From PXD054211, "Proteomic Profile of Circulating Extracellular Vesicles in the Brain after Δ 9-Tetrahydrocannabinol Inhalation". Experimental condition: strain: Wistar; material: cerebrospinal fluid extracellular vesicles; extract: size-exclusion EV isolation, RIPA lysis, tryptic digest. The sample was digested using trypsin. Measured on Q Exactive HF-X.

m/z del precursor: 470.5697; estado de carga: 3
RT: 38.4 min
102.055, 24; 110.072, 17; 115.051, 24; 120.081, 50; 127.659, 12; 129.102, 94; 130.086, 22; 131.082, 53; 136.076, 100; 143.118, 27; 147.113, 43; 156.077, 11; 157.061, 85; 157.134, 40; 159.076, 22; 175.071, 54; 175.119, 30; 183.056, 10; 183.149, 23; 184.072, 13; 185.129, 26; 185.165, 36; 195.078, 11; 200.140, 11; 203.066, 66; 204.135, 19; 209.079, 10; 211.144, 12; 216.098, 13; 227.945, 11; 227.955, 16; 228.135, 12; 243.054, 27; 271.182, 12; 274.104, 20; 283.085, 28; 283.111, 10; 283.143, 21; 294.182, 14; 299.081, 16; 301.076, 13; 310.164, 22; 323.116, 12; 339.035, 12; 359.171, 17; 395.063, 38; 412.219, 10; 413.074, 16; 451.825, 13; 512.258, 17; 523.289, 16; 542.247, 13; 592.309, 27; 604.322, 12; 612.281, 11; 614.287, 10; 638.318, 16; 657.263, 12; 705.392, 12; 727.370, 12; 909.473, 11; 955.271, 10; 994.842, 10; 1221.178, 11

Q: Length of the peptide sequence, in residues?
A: The peptide has 13 residues.

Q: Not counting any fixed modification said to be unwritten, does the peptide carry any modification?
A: Yes. To report: oxidation on M11.

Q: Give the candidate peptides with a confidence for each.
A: SDALNSAIDKM(+15.99)TK - 99%

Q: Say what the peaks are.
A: 129.102 -> y1-H2O, 203.066 -> b2, 175.071 -> a2, 147.113 -> y1, 130.086 -> y1-NH3, 274.104 -> b3, 512.258 -> y9^2+, 638.318 -> y5, 523.289 -> y4, 604.322 -> y11^2+, 909.473 -> y8

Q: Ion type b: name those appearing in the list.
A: b2 and b3.

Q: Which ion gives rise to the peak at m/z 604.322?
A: For m/z 604.322, the assignment is y11^2+: the last 11 residues (ALNSAIDKMTK), charge 2+.

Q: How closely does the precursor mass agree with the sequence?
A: Compared with the calculated m/z (470.5695), the error amounts to +0.3 ppm.